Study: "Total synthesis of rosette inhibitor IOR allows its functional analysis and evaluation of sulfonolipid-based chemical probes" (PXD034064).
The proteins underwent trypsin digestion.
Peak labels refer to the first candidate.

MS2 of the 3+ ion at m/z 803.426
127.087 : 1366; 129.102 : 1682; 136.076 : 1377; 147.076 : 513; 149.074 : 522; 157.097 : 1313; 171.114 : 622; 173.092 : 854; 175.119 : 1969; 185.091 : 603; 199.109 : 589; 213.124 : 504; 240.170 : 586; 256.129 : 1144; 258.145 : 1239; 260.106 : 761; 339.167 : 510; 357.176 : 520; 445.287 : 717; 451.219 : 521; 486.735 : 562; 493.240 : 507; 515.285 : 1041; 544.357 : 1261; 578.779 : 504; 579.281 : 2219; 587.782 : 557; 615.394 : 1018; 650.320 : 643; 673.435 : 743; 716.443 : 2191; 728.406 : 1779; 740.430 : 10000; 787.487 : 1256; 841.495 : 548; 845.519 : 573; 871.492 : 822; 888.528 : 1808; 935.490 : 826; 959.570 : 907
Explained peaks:
129.102 → a2
157.097 → b2
175.119 → y1
258.145 → b3
357.176 → internal-PTAS
445.287 → y3
544.357 → y4
615.394 → y5
716.443 → y6
787.487 → y7
871.492 → y8-17
888.528 → y8
959.570 → y9
Putative peptide: GVTPTASTASTTTATTATATAVK(carb)VR
Confidence in the match: 40%
Observed mass: 2407.256 Da